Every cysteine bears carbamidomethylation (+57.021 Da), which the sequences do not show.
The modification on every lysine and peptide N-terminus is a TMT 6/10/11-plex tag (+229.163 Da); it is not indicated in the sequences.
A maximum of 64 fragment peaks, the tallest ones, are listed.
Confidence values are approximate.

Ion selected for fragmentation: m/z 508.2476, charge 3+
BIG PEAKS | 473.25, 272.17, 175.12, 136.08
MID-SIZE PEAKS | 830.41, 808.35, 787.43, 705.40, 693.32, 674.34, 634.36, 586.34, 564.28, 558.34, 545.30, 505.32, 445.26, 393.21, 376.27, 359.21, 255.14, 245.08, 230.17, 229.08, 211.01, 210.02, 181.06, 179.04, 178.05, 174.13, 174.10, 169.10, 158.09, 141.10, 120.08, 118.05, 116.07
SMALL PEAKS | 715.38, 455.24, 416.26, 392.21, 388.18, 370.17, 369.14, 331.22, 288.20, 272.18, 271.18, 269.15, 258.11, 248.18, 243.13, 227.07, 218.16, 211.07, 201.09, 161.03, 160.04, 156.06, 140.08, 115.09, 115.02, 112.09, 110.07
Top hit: ENLEDEYEPR, probability 99%
PTMs: only the fixed ones
Mass error: +3.9 ppm
Bonds covered: 8 of 9
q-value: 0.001
Protein's organism: Homo sapiens
Identified fragments: 112.09: imm(R-NH3) | 136.08: imm(Y) | 158.09: y1-NH3 | 175.12: y1 | 227.07: int ED-H2O | 230.17: cleaved tag | 243.13: int LE | 245.08: int ED | 255.14: y2-NH3 | 272.17: y2 | 331.22: a1 | 359.21: b1 | 445.26: a2 | 455.24: b2-H2O | 473.25: b2 | 558.34: a3 | 564.28: y4 | 586.34: b3 | 693.32: y5 | 715.38: b4 | 808.35: y6 | 830.41: b5

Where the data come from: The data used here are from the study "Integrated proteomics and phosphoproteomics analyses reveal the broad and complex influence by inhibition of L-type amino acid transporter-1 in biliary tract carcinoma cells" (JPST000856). This one is from Homo sapiens. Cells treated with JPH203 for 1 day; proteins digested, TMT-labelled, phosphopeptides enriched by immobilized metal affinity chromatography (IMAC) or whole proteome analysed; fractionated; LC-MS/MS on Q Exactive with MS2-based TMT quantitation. Experimental condition: strain: KKU-055; material: biliary tract cancer cells; extract: whole proteome. Digested with trypsin. Measured on Q Exactive.